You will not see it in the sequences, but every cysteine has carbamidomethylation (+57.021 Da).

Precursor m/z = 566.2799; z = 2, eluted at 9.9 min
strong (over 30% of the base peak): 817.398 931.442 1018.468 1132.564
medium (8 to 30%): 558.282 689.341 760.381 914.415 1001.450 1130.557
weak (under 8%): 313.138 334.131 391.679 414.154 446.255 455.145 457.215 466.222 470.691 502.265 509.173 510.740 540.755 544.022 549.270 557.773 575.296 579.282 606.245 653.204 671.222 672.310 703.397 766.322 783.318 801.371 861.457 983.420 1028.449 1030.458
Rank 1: LSNGANEDIAK (prob. 99%)
Calculated mass: 1130.5568 Da
Precursor mass error: -10.2 ppm
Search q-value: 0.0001
Protein: Actin (PDIGIT_LOCUS11971, A0A9W4UMS0)
Neutral mass: 1130.545 Da
Fragment matches: 446.255 -> y(4), 457.215 -> y(9)-H2O²⁺, 466.222 -> y(9)²⁺, 557.773 -> parent-NH3²⁺, 558.282 -> y(5)-NH3, 575.296 -> y(5), 672.310 -> y(6)-NH3, 689.341 -> y(6), 760.381 -> y(7), 783.318 -> b(8)-H2O, 817.398 -> y(8), 914.415 -> b(9), 931.442 -> y(9), 1001.450 -> y(10)-NH3, 1018.468 -> y(10)

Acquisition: Material from Periconia digitata was analysed. Digested with trypsin. The measurements were made on timsTOF Pro.